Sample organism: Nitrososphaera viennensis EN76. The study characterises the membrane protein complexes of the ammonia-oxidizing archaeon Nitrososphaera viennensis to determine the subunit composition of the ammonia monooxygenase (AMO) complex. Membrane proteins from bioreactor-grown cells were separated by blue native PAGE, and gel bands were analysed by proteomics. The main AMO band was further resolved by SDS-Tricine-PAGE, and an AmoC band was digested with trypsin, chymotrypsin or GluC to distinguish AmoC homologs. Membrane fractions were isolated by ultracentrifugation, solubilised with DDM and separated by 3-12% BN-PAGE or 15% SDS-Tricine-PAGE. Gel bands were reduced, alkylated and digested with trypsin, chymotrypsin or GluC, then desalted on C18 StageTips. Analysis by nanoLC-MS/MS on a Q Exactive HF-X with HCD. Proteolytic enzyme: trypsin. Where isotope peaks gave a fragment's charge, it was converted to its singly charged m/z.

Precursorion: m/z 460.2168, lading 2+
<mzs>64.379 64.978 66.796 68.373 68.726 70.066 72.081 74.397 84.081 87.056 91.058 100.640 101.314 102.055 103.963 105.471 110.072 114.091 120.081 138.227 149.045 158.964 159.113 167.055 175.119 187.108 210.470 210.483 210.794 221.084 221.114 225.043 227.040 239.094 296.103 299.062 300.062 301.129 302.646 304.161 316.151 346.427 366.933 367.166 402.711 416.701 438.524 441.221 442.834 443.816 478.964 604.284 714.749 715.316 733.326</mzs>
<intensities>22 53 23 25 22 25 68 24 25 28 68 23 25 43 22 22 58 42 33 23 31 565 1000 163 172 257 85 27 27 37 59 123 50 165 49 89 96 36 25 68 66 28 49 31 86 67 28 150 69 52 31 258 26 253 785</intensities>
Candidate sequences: {"SVEYHER": "99%"}
Modified residues: none | Chemical formula: C39H58N12O14 | Theoretical neutral mass: 918.4195 Da | Precursor mass error: -0.5 ppm | Source protein: NADH-quinone oxidoreductase subunit C (nuoC, A0A060HQG4) | Position in protein: 177-183 | Species: Nitrososphaera viennensis | Neutral mass: 918.419 Da | Order taken from the database: none
Explained peaks: 72.081: immonium V; 102.055: immonium E; 110.072: immonium H; 159.113: a2; 175.119: y1; 187.108: b2; 301.129: int. YH; 302.646: y4²⁺; 304.161: y2; 316.151: b3; 367.166: y5²⁺; 416.701: y6²⁺; 441.221: y3; 604.284: y4; 715.316: y5-H2O; 733.326: y5